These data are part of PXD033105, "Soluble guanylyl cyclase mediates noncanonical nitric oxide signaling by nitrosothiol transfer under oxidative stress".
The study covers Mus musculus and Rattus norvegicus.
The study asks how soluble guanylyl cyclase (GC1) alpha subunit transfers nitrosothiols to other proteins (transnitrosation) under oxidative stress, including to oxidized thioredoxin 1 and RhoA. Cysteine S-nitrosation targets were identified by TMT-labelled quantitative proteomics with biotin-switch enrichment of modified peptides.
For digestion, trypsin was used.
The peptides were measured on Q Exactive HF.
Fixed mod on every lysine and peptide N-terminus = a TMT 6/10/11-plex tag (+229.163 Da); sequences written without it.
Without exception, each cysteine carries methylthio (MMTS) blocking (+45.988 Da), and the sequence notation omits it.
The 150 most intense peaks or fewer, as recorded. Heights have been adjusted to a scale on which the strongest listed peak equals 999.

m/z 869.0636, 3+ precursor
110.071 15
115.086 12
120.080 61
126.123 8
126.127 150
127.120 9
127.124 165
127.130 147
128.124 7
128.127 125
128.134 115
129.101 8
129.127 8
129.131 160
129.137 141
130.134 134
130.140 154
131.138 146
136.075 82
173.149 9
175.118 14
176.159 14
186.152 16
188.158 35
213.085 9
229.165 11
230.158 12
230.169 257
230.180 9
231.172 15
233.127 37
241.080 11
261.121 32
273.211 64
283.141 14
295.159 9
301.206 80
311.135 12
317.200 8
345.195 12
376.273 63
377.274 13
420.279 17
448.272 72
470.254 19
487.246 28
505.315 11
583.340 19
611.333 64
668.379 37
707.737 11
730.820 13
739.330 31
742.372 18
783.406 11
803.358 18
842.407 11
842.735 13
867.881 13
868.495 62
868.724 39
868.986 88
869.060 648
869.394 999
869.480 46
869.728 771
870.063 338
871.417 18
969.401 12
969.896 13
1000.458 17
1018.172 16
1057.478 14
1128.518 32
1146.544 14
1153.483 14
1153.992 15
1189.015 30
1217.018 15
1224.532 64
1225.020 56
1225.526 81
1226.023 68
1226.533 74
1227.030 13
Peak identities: y1+ (376.273), y2+ (505.315), y3+ (668.379), y4+ (783.406), y5++ (470.254), y9++ (739.330), y11++ (803.358), b1+ (301.206), b2+ (448.272), b3+ (611.333), b4+ (742.372), b5+ (871.417), b6+ (1000.458), b7+ (1057.478), b8+ (1128.518), b14++ (969.401), y9-NH3++ (730.820), a1+ (273.211), a2+ (420.279), a3+ (583.340), precursor+++ (869.060), internal-PY-CO (233.127), internal-PY (261.121), internal-FY-CO (283.141), internal-FY (311.135), imm F (120.080), imm Y (136.075), intact tag (230.169), reporter ion (126.123), reporter ion (126.127), reporter ion (127.120), reporter ion (127.124), reporter ion (127.130), reporter ion (128.124), reporter ion (128.127), reporter ion (128.134), reporter ion (129.127), reporter ion (129.131), reporter ion (129.137), reporter ion (130.134), reporter ion (130.140), reporter ion (131.138), intact tag iso1 (231.172), y1+ iso1 (377.274), precursor+++ iso1 (869.394), precursor+++ iso2 (869.728), precursor+++ iso3 (870.063), b14++ iso1 (969.896)
Match: AFYMEEGAPYCERDYEK
Probability: 99%
Mods: only the fixed ones | Mass error: -2.0 ppm | Cleavages seen: 13 of 16 | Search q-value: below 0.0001 | Neutral mass: 2604.169 Da | Residues the ladder does not order: P9-E12